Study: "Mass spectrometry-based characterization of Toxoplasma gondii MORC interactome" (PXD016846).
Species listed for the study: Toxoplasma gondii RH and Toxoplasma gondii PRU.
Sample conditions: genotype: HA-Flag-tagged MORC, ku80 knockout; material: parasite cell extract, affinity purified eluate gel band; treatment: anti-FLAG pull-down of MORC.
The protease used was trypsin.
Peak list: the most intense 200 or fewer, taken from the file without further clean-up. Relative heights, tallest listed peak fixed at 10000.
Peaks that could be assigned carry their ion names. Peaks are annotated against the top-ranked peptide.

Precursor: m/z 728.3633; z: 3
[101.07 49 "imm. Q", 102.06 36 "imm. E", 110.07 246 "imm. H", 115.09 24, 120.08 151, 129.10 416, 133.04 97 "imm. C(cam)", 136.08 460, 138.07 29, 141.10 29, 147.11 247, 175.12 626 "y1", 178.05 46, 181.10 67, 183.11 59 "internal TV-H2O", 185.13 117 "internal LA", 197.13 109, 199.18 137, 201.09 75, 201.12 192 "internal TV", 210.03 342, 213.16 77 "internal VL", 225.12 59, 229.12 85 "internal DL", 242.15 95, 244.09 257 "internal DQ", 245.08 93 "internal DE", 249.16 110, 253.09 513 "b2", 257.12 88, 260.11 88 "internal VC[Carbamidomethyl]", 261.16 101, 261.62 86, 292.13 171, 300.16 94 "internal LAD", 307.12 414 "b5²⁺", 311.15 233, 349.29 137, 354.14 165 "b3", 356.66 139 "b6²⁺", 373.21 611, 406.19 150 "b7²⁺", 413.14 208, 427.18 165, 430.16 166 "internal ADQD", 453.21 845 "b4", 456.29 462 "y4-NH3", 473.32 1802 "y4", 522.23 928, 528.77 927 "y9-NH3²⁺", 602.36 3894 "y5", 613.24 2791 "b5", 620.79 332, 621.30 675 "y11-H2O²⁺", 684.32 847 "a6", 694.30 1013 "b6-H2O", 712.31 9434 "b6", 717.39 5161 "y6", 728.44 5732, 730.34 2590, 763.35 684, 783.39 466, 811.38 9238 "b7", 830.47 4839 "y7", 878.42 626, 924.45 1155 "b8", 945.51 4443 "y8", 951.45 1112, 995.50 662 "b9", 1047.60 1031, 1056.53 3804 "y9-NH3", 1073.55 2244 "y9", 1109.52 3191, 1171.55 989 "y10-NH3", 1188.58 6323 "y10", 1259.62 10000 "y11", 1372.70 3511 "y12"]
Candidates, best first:
#1 HDTVC[Carbamidomethyl]VVLADQDLDEGKIR (prob. 0.99)
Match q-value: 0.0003; Stretches of unproven order: H1-D2, G16-I18